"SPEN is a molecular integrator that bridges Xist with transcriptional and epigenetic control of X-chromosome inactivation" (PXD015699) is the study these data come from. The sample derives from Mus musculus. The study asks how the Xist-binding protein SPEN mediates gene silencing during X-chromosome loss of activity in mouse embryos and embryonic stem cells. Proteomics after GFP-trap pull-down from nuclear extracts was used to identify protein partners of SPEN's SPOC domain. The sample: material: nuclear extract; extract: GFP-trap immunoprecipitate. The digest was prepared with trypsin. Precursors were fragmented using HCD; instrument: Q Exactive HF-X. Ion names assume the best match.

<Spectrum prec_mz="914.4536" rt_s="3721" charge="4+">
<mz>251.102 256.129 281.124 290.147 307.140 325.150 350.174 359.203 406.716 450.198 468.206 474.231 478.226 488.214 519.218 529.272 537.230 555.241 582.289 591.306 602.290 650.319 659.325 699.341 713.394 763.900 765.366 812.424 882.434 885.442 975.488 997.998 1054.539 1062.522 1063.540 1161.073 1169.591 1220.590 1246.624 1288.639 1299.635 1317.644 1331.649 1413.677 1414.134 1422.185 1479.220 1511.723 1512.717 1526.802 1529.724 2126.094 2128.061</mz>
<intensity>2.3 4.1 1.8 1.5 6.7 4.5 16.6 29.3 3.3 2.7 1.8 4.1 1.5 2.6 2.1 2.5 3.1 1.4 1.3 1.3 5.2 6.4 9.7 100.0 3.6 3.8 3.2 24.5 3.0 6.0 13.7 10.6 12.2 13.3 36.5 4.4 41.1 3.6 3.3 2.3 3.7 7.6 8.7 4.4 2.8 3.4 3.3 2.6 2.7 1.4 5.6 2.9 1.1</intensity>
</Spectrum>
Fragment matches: y3 359.203, y4 474.231, y5 602.290, y6 699.341, y6(2+) 350.174, y7 812.424, y7(2+) 406.716, y8 975.488, y9 1062.522, y10(2+) 582.289, y11 1220.590, y12 1317.644, y12(2+) 659.325, y14 1529.724, y14(2+) 765.366, y32(4+) 882.434, b4 529.272, b6 713.394, b13 1526.802, b13(2+) 763.900, b15(2+) 885.442, b19 2126.094, b19(2+) 1063.540, b21(2+) 1169.591, b23(2+) 1246.624, b26(2+) 1422.185, y12-H2O 1299.635, y12-H2O(2+) 650.319, y14-H2O 1511.723, b18-H2O(2+) 997.998, b19-H2O(2+) 1054.539, b21-NH3(2+) 1161.073, b24-NH3(2+) 1288.639, b25-H2O(2+) 1331.649, b26-NH3(2+) 1413.677, int SY 251.102, int PGT 256.129, int PDPGT 468.206, int PDPGTS 555.241, y14-H2O M+1 1512.717
Suggested sequence: KREDAITQQNTIQNEAATLPDPGTSYLPQDPSR (0.90)
Modifications: none
Bonds covered: 16 of 32
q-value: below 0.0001
Organism: Mus musculus
Residues whose order the peaks leave open: R2-D4, A5-I6, T7-Q13, N14-E15, A16-L19, P20-D21, P31-R33